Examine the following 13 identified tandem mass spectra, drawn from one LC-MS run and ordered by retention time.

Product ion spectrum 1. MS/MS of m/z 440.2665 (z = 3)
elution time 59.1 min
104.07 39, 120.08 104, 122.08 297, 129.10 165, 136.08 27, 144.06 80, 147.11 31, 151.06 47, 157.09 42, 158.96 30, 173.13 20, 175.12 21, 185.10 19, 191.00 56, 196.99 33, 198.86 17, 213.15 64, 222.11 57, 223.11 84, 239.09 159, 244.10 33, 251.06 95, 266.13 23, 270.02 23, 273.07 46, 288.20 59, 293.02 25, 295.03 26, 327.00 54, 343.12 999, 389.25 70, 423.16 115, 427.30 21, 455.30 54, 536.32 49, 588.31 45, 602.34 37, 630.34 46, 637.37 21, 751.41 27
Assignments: 147.11 y1+ +K; 389.25 y4+ +GGK; 536.32 y5+ +F; 637.37 y6+ +T; 751.41 y7+ +N; 455.30 b4+; 427.30 a4+; 120.08 F immonium
Candidates:
* KVNILNTFGGKK [0.90]

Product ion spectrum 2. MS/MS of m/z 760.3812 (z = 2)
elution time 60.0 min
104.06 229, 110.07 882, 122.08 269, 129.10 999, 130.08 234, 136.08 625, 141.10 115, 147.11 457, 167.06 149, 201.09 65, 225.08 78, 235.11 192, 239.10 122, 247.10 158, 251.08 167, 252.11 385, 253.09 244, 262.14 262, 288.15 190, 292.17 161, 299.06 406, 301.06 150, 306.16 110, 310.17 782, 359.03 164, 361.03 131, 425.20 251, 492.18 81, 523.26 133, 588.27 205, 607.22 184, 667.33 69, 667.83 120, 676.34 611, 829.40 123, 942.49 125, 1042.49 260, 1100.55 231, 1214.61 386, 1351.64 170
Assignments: 147.11 y1+ +K; 310.17 y2+ +Y; 425.20 y3+ +D; 588.27 y4+ +Y; 829.40 y6+ +QL; 942.49 y7+ +I; 1100.55 y9+ +SA; 1214.61 y10+ +N; 1351.64 y11+ +H; 676.34 y11++; 306.16 b3+ +APH; 129.10 y1-H2O+; 130.08 y1-NH3+; 292.17 y2-H2O+; 667.33 y11-H2O++; 667.83 y11-NH3++; 288.15 b3-H2O+; 141.10 a2+; 252.11 HN internal; 110.07 H immonium; 136.08 Y immonium
Candidates:
* APHNSAIQLYDYK [0.99]

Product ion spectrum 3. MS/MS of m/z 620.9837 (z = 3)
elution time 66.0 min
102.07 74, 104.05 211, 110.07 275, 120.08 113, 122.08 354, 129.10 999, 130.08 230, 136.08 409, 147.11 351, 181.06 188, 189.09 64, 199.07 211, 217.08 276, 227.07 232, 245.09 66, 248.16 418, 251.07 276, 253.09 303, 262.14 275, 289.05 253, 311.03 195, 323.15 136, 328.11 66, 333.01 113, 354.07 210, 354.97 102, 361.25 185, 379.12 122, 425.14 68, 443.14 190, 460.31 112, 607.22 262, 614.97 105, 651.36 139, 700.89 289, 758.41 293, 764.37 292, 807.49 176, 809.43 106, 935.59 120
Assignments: 147.11 y1+ +K; 248.16 y2+ +T; 361.25 y3+ +I; 460.31 y4+ +V; 807.49 y7+ +FSI; 935.59 y8+ +K; 651.36 y11++ +DNH; 700.89 y12++ +V; 758.41 y13++ +D; 129.10 y1-H2O+; 130.08 y1-NH3+; 227.07 b2-H2O+; 328.11 b3-H2O+; 443.14 b4-H2O+; 217.08 a2+; 614.97 parent-H2O+++; 110.07 H immonium; 120.08 F immonium
Candidates:
* EDTDVDNHKFSIVITK [0.99]

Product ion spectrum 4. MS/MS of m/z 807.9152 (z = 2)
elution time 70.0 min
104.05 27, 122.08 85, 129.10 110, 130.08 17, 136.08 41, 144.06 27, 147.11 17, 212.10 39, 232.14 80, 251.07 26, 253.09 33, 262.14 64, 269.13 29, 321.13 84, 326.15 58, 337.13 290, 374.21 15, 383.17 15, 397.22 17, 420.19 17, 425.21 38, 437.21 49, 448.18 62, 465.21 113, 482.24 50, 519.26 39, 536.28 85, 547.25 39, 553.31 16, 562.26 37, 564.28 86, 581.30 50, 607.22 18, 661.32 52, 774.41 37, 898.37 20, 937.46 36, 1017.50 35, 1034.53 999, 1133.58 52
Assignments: 232.14 y2+ +GR; 562.26 y5+ +TND; 661.32 y6+ +V; 774.41 y7+ +I; 937.46 y8+ +Y; 1034.53 y9+ +P; 1133.58 y10+ +V; 482.24 b5+; 581.30 b6+ +V; 1017.50 y9-NH3+; 465.21 b5-NH3+; 564.28 b6-NH3+; 129.10 a2+; 553.31 a6+; 212.10 PN internal; 269.13 GPN internal; 326.15 PNN internal; 374.21 PYI internal; 383.17 GPNN internal; 425.21 PNNV internal; 136.08 Y immonium
Candidates:
* VGPNNVPYIVTNDGR [0.99]

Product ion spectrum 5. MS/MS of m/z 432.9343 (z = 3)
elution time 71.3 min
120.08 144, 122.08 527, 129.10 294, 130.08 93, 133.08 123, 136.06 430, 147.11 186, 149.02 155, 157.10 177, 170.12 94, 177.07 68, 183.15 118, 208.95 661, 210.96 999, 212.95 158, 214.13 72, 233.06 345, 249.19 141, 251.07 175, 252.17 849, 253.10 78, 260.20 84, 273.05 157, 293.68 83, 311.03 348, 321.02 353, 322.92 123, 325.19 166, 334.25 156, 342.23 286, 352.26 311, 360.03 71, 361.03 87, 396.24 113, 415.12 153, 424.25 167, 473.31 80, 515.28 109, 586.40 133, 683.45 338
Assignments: 147.11 y1+ +K; 260.20 y2+ +L; 473.31 y4+ +NV; 586.40 y5+ +L; 683.45 y6+ +P; 342.23 y6++; 515.28 b5+
Candidates:
* IKDTGVPLNVLK [0.90]

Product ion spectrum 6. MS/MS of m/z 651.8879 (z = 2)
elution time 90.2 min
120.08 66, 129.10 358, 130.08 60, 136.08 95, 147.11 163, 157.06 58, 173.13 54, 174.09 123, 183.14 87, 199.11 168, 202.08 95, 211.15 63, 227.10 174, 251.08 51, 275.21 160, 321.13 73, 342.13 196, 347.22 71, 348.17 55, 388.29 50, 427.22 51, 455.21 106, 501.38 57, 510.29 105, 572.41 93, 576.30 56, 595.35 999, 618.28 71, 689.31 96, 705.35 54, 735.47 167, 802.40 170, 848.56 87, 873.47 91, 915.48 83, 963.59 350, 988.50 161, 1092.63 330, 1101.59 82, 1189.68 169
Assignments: 147.11 y1+ +K; 275.21 y2+ +K; 388.29 y3+ +I; 501.38 y4+ +L; 572.41 y5+ +A; 735.47 y6+ +Y; 848.56 y7+ +L; 963.59 y8+ +D; 1092.63 y9+ +E; 1189.68 y10+ +P; 595.35 y10++; 211.15 b2+ +IP; 455.21 b4+ +ED; 802.40 b7+ +LYA; 915.48 b8+ +L; 427.22 a4+; 227.10 PE internal; 342.13 PED internal; 618.28 PEDLY internal; 136.08 Y immonium
Candidates:
* IPEDLYALIKK [0.99]

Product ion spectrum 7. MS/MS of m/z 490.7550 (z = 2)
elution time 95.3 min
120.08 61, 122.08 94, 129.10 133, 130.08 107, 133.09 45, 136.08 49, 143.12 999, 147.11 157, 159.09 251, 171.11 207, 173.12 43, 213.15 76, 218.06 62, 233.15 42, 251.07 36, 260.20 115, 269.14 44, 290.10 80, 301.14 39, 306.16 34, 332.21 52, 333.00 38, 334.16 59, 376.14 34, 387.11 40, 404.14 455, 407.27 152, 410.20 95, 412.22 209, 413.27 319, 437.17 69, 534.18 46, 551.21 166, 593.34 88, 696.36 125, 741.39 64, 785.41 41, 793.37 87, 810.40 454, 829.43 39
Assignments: 147.11 y1+ +K; 260.20 y2+ +I; 407.27 y3+ +F; 593.34 y4+ +W; 696.36 y5+ +C; 810.40 y6+ +N; 171.11 b2+ +AV; 129.10 y1-H2O+; 793.37 y6-NH3+; 143.12 a2+; 218.06 NC internal; 290.10 CW internal; 306.16 WF-CO internal; 334.16 WF internal; 404.14 NCW internal; 551.21 NCWF internal; 120.08 F immonium; 159.09 W immonium
Candidates:
* AVNCWFIK [0.99]

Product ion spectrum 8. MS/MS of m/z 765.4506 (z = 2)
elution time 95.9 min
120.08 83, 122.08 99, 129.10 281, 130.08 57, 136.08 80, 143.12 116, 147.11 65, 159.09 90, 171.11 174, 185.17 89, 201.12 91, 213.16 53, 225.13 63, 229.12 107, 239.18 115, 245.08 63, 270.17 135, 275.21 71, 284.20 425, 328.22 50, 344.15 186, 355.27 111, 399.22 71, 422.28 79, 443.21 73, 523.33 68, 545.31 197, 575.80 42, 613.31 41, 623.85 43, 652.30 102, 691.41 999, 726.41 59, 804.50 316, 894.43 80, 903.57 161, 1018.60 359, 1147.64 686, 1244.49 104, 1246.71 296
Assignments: 147.11 y1+ +K; 275.21 y2+ +K; 422.28 y3+ +F; 523.33 y4+ +T; 691.41 y6+ +PA; 804.50 y7+ +I; 903.57 y8+ +V; 1018.60 y9+ +D; 1147.64 y10+ +E; 1246.71 y11+ +V; 623.85 y11++; 171.11 b2+ +LG; 284.20 b3+ +I; 726.41 b7+; 129.10 y1-H2O+; 143.12 a2+; 185.17 IV-CO internal; 201.12 VE-CO internal; 213.16 IV internal; 229.12 VE internal; 245.08 ED internal; 344.15 VED internal; 399.22 GIVE internal; 443.21 VEDV internal; 545.31 PATFK internal; 120.08 F immonium
Candidates:
* LGIVEDVIPATFKK [0.99]

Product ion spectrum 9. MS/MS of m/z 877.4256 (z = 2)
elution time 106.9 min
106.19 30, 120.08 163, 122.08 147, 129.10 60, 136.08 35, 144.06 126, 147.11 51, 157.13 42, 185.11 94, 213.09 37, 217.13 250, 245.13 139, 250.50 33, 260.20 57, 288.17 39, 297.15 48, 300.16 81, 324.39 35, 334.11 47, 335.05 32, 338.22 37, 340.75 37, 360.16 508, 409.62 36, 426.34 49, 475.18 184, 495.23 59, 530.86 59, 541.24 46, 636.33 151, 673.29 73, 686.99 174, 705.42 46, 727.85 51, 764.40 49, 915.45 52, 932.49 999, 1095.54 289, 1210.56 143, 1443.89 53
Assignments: 147.11 y1+ +K; 260.20 y2+ +L; 636.33 y5+ +FND; 764.40 y6+ +Q; 932.49 y8+ +PA; 1095.54 y9+ +Y; 1210.56 y10+ +D; 727.85 y12++ +PF; 300.16 b3+ +IAD; 129.10 y1-H2O+; 915.45 y8-NH3+; 157.13 a2+; 213.09 DP internal; 217.13 PF-CO internal; 245.13 PF internal; 297.15 PAQ internal; 360.16 DPF internal; 475.18 DPFD internal; 120.08 F immonium; 136.08 Y immonium
Candidates:
* IADPFDYPAQFNDLK [0.99]

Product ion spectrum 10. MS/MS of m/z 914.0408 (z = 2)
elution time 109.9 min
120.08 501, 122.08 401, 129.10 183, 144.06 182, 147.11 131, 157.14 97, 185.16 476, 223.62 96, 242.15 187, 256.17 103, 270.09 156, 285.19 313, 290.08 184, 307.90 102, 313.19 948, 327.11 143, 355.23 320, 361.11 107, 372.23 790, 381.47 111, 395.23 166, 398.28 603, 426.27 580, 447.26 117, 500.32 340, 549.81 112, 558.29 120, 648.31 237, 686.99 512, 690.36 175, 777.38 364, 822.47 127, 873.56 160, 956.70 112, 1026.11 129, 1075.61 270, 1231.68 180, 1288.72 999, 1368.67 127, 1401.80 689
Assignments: 147.11 y1+ +K; 372.23 y4+ +PGA; 500.32 y5+ +K; 873.56 y8+ +IFI; 1075.61 y10+ +SD; 1288.72 y13+ +GGV; 1401.80 y14+ +I; 256.17 b3+ +IAA; 313.19 b4+ +G; 426.27 b5+ +I; 129.10 y1-H2O+; 157.14 a2+; 285.19 a4+; 398.28 a5+; 242.15 AGI internal; 355.23 AGII internal; 120.08 F immonium
Candidates:
* IAAGIIGGVSDIFIKPGAK [0.99]

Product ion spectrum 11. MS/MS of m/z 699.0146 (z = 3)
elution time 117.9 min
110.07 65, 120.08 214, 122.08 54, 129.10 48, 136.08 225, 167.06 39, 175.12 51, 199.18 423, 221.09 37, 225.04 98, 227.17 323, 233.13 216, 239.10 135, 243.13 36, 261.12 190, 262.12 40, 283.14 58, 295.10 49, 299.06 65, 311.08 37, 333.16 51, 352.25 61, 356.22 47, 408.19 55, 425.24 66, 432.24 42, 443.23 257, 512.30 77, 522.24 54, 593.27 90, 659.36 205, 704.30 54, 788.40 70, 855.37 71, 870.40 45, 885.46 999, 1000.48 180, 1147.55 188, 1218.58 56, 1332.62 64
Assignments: 175.12 y1+ +R; 512.30 y4+ +SHL; 659.36 y5+ +F; 788.40 y6+ +E; 885.46 y7+ +P; 443.23 y7++; 1000.48 y8+ +D; 1147.55 y9+ +F; 1218.58 y10+ +A; 1332.62 y11+ +N; 870.40 y14++ +PYF; 356.22 b3+ +ILE; 199.18 a2+; 233.13 PY-CO internal; 243.13 LE internal; 261.12 PY internal; 262.12 FN internal; 333.16 FNA internal; 408.19 PYF internal; 522.24 PYFN internal; 593.27 PYFNA internal; 110.07 H immonium; 120.08 F immonium; 136.08 Y immonium
Candidates:
* ILEPYFNAFDPEFSHLR [0.99]

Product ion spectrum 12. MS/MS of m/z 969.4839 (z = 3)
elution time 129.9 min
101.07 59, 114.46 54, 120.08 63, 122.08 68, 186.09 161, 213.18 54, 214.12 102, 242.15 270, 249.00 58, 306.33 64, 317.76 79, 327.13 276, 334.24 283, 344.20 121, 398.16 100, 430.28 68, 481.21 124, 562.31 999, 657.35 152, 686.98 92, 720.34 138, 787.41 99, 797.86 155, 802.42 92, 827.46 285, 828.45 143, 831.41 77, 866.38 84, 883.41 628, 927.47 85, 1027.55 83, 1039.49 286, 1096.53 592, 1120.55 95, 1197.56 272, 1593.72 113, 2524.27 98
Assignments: 720.34 y6+; 883.41 y7+ +Y; 1039.49 y9+ +GV; 1096.53 y10+ +G; 1197.56 y11+ +T; 797.86 y15++; 242.15 b2+ +LQ; 827.46 b7+; 1027.55 b9+ +AE; 866.38 y7-NH3+; 214.12 GGV internal; 327.13 PND internal; 344.20 PVF internal; 398.16 APND internal; 101.07 Q immonium; 120.08 F immonium
Candidates:
* LQEPVFLAEITAPNDATGGVYNCLNTR [0.90]

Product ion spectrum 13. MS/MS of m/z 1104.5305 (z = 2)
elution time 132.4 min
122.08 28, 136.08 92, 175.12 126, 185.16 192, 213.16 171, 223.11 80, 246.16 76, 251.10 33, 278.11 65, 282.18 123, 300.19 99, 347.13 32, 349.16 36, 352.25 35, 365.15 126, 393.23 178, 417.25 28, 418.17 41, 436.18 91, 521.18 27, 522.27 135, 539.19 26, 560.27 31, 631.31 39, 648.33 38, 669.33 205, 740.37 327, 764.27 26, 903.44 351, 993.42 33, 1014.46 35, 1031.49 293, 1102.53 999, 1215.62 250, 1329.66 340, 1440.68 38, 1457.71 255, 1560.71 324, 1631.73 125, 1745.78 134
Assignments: 175.12 y1+ +R; 246.16 y2+ +A; 393.23 y3+ +F; 522.27 y4+ +E; 669.33 y5+ +F; 740.37 y6+ +A; 903.44 y7+ +Y; 1031.49 y8+ +Q; 1102.53 y9+ +A; 1215.62 y10+ +I; 1329.66 y11+ +N; 1457.71 y12+ +Q; 1560.71 y13+ +C; 1631.73 y14+ +A; 1745.78 y15+ +N; 213.16 b2+ +IV; 300.19 b3+ +S; 648.33 b6+ +YNA; 1014.46 y8-NH3+; 1440.68 y12-NH3+; 282.18 b3-H2O+; 560.27 b5-NH3+; 631.31 b6-NH3+; 185.16 a2+; 223.11 SY-CO internal; 251.10 SY internal; 278.11 YN internal; 347.13 SYN-H2O internal; 365.15 SYN internal; 436.18 SYNA internal; 136.08 Y immonium
Candidates:
* IVSYNACQNIAQYAFEFAR [0.99]

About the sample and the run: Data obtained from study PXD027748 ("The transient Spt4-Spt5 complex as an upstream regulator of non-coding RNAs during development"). The biological source of the sample is Paramecium tetraurelia. The sample: material: whole-cell extract; time: beginning of sexual cycle (meiosis); medium: WGP medium, then starved; extract: anti-FLAG immunoprecipitate. The digest was prepared with trypsin. Acquisition instrument: Q Exactive.